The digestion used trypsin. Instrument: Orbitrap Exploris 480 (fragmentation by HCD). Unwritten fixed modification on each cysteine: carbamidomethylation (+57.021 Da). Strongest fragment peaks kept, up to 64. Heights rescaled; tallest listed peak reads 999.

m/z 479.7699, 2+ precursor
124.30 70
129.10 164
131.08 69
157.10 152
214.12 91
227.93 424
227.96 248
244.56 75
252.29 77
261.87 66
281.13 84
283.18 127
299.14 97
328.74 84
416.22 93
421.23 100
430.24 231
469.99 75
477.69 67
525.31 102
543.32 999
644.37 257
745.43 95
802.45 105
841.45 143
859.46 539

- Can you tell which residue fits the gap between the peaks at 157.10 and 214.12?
  The residue mass of glycine (G) is 57.02, which matches the gap of 57.02.

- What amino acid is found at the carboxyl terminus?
  That is lysine (K).

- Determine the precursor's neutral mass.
  957.525 Da = 2 × (m/z − 1.00728).

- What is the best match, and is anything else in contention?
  {"VGGTTPGKGGK": "99%"}

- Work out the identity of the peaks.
  129.10  a2+
157.10  b2+
214.12  b3+
283.18  internal PGK
421.23  y10-H2O++
430.24  y10++
543.32  y6+
644.37  y7+
745.43  y8+
802.45  y9+
841.45  y10-H2O+
859.46  y10+